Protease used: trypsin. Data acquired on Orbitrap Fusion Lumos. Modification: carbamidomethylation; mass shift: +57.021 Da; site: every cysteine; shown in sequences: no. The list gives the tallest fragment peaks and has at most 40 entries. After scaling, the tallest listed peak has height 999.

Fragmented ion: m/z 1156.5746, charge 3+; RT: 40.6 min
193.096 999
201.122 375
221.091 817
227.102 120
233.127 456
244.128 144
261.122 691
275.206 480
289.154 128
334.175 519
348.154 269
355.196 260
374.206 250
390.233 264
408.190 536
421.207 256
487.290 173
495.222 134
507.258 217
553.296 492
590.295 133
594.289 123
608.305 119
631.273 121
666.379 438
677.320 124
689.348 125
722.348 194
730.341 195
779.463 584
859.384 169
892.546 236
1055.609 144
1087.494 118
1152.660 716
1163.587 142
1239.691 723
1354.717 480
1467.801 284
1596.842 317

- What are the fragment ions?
  a2 193.096, int. LS 201.122, b2 221.091, int. PE 227.102, int. PY-CO 233.127, int. DK 244.128, int. PY 261.122, y2 275.206, b3 334.175, int. SPY 348.154, int. PEK 355.196, int. PYI 374.206, y3 390.233, int. PYF 408.190, b4 421.207, int. PYIL 487.290, int. SPYF 495.222, int. PYFV 507.258, y4 553.296, int. PYFVT 608.305, int. PEKM[+15.9949]E 631.273, y5 666.379, int. PYFVTN 722.348, int. PEKM[+15.9949]EV 730.341, y6 779.463, y7 892.546, y8 1055.609, y9 1152.660, y19²⁺ 1163.587, y10 1239.691, y11 1354.717, y12 1467.801, y13 1596.842

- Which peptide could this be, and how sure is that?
  GYLSPYFVTNPEKM[+15.9949]EVELDSPYILLYDKK
Match probability: 0.99

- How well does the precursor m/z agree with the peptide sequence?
  Error -6.9 ppm vs. calculated m/z 1156.5825.

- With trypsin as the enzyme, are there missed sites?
  Number missed: 2, directly after K13 and K28.

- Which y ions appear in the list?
  y2, y3, y4, y5, y6, y7, y8, y9, y10, y11, y12, y13 and y19.

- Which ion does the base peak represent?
  The identity of the m/z 193.096 peak is a2: the first 2 residues (GY), charge 1+, minus CO.